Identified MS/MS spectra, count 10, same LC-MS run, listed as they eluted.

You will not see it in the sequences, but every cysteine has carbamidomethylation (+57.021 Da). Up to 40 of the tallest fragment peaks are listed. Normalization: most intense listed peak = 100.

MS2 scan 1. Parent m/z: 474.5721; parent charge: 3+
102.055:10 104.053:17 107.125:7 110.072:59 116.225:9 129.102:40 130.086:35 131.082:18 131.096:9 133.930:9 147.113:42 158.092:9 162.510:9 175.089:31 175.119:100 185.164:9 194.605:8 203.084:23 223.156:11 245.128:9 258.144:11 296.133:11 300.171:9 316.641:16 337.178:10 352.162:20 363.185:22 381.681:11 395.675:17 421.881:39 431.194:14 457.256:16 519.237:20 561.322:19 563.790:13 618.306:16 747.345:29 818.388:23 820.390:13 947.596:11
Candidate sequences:
1. SAHLEDHAVVSEK, 0.90
Modified residues: none
Elemental formula: C60H96N18O22
Theoretical neutral mass: 1420.6947 Da
Intensity explained: 44%
Measured neutral mass: 1420.694 Da
Residues the ladder does not order: S1-A2, L4-H7, S11-E12
Marked peaks:
110.072 → Imm-H
147.113 → y1
129.102 → y1-H2O
421.881 → y11+++
130.086 → y1-NH3
363.185 → y3
561.322 → y5
131.082 → a2
395.675 → b7++
431.194 → b8++
563.790 → y10++
296.133 → b3
258.144 → y2-H2O
102.055 → Imm-E
Looks chimeric with: MAEVGDEAK, 2+, precursor 475.22. Ions: b2 203.084, y5 519.237, y6 618.306, y7 747.345, y8 818.388

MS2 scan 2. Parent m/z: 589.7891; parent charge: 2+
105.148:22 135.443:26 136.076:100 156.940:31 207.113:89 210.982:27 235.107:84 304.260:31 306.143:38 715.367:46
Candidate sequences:
1. YAAASPVDQEK, 0.90
Modified residues: none
Elemental formula: C51H79N13O19
Theoretical neutral mass: 1177.5615 Da
Intensity explained: 72%
Measured neutral mass: 1177.564 Da
Residues the ladder does not order: Y1-A2, A4-S5, P6-K11
Marked peaks:
136.076 → Imm-Y
207.113 → a2
235.107 → b2
715.367 → y6
306.143 → b3

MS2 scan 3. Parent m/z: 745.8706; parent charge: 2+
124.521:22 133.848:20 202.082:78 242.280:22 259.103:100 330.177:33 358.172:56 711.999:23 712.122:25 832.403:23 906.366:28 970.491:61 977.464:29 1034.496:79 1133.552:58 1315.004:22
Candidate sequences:
1. NSGVVGGAM[+15.9949]DAVGGGVK, 0.90
Modified residues: oxidation on M9
Elemental formula: C60H103N19O23S
Theoretical neutral mass: 1489.7195 Da
Intensity explained: 73%
Measured neutral mass: 1489.727 Da
Residues the ladder does not order: N1-S2, G7-K17
Marked peaks:
259.103 → b3
1034.496 → y12
202.082 → b2
970.491 → y12-CH4SO
1133.552 → y13
358.172 → b4
330.177 → a4
977.464 → y11

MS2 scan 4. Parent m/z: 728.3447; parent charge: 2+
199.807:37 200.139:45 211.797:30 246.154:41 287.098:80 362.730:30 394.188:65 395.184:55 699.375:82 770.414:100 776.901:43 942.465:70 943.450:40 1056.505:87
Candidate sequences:
1. GDNINGDAPNLEAR, 0.90
Modified residues: none
Elemental formula: C58H94N20O24
Theoretical neutral mass: 1454.6750 Da
Intensity explained: 57%
Measured neutral mass: 1454.675 Da
Residues the ladder does not order: G1-N3, G6-D7, P9-E12, A13-R14
Marked peaks:
770.414 → y7
1056.505 → y10
699.375 → y6
287.098 → b3
942.465 → y9
246.154 → y2

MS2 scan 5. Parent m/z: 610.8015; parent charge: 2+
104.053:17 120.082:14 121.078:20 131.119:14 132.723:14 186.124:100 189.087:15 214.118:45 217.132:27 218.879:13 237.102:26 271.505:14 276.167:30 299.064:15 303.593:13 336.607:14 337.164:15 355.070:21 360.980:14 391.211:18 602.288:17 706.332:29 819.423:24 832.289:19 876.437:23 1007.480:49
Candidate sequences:
1. NVMGISDIDTR, 0.99
Modified residues: none
Elemental formula: C49H85N15O19S
Theoretical neutral mass: 1219.5867 Da
Intensity explained: 54%
Measured neutral mass: 1219.588 Da
Residues the ladder does not order: N1-V2, D7-D9, T10-R11
Marked peaks:
186.124 → a2
1007.480 → y9
214.118 → b2
276.167 → y2
706.332 → y6
819.423 → y7
876.437 → y8
602.288 → b6
104.053 → Imm-M

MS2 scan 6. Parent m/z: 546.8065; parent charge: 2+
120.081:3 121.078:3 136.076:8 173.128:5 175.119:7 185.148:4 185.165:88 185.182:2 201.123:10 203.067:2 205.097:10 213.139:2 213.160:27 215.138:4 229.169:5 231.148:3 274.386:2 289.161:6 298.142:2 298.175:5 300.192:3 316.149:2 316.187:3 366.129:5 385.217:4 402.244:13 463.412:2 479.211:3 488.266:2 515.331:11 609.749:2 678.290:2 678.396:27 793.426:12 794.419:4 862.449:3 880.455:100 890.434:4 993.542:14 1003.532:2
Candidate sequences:
1. VLSDYIINR, 0.99
Modified residues: none
Elemental formula: C49H81N13O15
Theoretical neutral mass: 1091.5975 Da
Intensity explained: 86%
Measured neutral mass: 1091.598 Da
Residues the ladder does not order: none
Marked peaks:
880.455 → y7
185.165 → a2
678.396 → y5
213.160 → b2
993.542 → y8
402.244 → y3
793.426 → y6
515.331 → y4
201.123 → int(LS)
136.076 → Imm-Y
175.119 → y1
289.161 → y2
366.129 → int(SDY)
173.128 → int(LS-CO)
385.217 → y3-NH3
862.449 → y7-H2O
479.211 → int(LSDY)
300.192 → b3
203.067 → int(SD)
298.142 → int(LSD-H2O)
316.149 → int(LSD)
488.266 → y8-H2O++

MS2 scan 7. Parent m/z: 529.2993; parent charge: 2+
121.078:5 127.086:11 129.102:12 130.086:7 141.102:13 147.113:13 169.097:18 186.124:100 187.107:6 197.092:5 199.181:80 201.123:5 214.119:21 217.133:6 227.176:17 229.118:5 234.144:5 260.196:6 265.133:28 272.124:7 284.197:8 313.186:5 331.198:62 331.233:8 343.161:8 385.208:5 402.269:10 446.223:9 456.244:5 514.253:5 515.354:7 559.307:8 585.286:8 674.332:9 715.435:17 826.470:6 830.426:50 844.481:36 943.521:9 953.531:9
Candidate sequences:
1. NVEAEIAALK, 0.99
Modified residues: none
Elemental formula: C46H80N12O16
Theoretical neutral mass: 1056.5815 Da
Intensity explained: 40%
Measured neutral mass: 1056.584 Da
Residues the ladder does not order: N1-V2, A4-E5
Marked peaks:
186.124 → a2
844.481 → y8
214.119 → b2
715.435 → y7
147.113 → y1
129.102 → y1-H2O
402.269 → y4
331.233 → y3
343.161 → b3
515.354 → y5
130.086 → y1-NH3
826.470 → y8-H2O
260.196 → y2
385.208 → int(AEIA)
197.092 → b2-NH3
Looks chimeric with: IIGVDIDPSK, 2+, precursor 528.80. Ions: b2 227.176, y2 234.144, b3 284.197, y3 331.198, y4 446.223, y5 559.307, y6 674.332, y8 830.426

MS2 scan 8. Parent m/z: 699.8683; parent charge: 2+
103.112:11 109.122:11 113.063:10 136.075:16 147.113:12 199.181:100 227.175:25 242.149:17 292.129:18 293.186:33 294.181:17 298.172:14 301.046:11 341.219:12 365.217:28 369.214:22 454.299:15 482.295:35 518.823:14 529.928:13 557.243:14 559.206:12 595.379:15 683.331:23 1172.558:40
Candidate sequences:
1. LINSTDQYVAFK, 0.90
Modified residues: none
Elemental formula: C64H99N15O20
Theoretical neutral mass: 1397.7191 Da
Intensity explained: 50%
Measured neutral mass: 1397.722 Da
Residues the ladder does not order: S4-V9
Marked peaks:
199.181 → a2
1172.558 → y10
365.217 → y3
227.175 → b2
292.129 → int(QY)
294.181 → y2
136.075 → Imm-Y
147.113 → y1
341.219 → b3

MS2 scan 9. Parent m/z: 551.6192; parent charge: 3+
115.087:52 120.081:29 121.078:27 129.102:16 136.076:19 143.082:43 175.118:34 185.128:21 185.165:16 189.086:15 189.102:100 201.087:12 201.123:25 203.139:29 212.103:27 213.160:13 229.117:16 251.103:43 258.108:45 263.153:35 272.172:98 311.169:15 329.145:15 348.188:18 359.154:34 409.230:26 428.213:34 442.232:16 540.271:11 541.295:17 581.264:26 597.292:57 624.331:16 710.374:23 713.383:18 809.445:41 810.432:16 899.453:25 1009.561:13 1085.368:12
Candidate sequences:
1. AADTGVESIVIGMPHR, 0.99
Modified residues: none
Elemental formula: C70H117N21O23S
Theoretical neutral mass: 1651.8352 Da
Intensity explained: 33%
Measured neutral mass: 1651.836 Da
Residues the ladder does not order: G5-E7, S8-I9, P14-H15
Marked peaks:
597.292 → y5
115.087 → a2
258.108 → b3
143.082 → b2
809.445 → y7
175.118 → y1
359.154 → b4
409.230 → y3
710.374 → y6
1009.561 → y9
540.271 → y4

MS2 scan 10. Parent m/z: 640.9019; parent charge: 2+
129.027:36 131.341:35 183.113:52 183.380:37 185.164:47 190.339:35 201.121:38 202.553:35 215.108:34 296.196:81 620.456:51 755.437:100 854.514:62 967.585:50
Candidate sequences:
1. VTLLVDVPVIGR, 0.90
Modified residues: none
Elemental formula: C59H105N15O16
Theoretical neutral mass: 1279.7864 Da
Intensity explained: 55%
Measured neutral mass: 1279.789 Da
Residues the ladder does not order: V1-T2, D6-R12
Marked peaks:
755.437 → y7
296.196 → b3-H2O
854.514 → y8
183.113 → b2-H2O
967.585 → y9
201.121 → b2

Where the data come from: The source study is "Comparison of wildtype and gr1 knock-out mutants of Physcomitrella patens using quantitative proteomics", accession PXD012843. Species of origin: Physcomitrium patens. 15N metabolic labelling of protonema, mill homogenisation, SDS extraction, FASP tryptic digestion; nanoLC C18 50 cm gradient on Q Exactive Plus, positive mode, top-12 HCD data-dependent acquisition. Sample conditions: material: protonema; treatment: high light; time: 1 h; mixed genotypes: wild type background (plastid roGFP2 sensor line) and gr1 knockout. Protein digestion was performed with trypsin. Fragmented using HCD.